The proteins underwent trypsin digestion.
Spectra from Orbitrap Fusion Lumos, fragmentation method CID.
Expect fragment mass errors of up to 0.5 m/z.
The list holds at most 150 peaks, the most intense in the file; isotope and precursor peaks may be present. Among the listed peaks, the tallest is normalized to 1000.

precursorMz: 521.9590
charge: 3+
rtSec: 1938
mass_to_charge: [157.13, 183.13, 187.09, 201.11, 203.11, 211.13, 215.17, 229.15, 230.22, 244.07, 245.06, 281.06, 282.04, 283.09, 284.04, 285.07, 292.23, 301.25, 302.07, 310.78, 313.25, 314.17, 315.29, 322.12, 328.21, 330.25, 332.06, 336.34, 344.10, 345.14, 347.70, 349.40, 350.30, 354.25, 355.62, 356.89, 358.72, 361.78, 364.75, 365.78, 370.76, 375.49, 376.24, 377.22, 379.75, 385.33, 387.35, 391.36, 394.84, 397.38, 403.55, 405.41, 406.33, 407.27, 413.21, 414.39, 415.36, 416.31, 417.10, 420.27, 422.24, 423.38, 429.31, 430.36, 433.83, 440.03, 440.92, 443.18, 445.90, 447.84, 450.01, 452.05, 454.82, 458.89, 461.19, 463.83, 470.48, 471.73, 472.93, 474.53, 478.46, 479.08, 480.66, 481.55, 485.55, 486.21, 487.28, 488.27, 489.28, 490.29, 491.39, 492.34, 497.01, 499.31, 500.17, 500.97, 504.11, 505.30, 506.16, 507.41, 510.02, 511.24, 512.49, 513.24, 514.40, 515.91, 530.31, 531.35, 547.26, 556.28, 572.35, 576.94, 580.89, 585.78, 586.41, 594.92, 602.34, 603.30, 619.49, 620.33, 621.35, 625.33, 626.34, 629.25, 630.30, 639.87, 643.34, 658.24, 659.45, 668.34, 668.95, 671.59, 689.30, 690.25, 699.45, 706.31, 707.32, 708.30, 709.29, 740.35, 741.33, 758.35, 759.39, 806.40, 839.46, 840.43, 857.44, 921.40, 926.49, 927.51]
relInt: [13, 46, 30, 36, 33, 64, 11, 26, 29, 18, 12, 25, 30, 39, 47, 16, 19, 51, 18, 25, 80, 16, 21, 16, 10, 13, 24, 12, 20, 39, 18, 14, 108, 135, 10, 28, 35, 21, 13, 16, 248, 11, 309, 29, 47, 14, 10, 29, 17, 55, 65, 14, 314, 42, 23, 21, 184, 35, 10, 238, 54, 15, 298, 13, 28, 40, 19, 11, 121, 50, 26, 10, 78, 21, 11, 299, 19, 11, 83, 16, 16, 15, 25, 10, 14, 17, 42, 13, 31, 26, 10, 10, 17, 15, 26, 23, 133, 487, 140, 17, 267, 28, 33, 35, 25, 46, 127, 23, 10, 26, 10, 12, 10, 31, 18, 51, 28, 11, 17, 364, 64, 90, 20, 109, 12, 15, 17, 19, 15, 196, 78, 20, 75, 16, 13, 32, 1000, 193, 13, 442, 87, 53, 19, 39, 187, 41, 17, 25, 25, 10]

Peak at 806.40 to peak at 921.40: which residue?
The gap equals 115.00 and corresponds to aspartate (D), which has a residue mass of 115.03.

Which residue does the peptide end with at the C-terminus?
Lysine, symbol K.

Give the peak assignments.
376.24 = y1 +K(tmt) | 505.30 = y2 +E | 620.33 = y3 +D | 707.32 = y4 +S | 354.25 = y4 2+ | 806.40 = y5 +V | 921.40 = y6 +D | 668.34 = y8 2+ +GK(tmt) | 229.15 = b2 +EV | 758.35 = b5 +GK(tmt)D | 429.31 = b6 2+ +V | 472.93 = b7 2+ +S | 530.31 = b8 2+ +D | 625.33 = b4-H2O | 740.35 = b5-H2O | 370.76 = b5-H2O 2+ | 839.46 = b6-H2O | 420.27 = b6-H2O 2+ | 463.83 = b7-H2O 2+ | 201.11 = a2 | 377.22 = y1 isotope | 506.16 = y2 isotope | 621.35 = y3 isotope | 626.34 = b4-H2O isotope | 708.30 = y4 isotope | 741.33 = b5-H2O isotope | 759.39 = b5 isotope | 840.43 = b6-H2O isotope

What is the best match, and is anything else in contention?
  EVGK(tmt)DVSDEK(tmt) 99%

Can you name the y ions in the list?
y1, y2, y3, y4, y5, y6 and y8.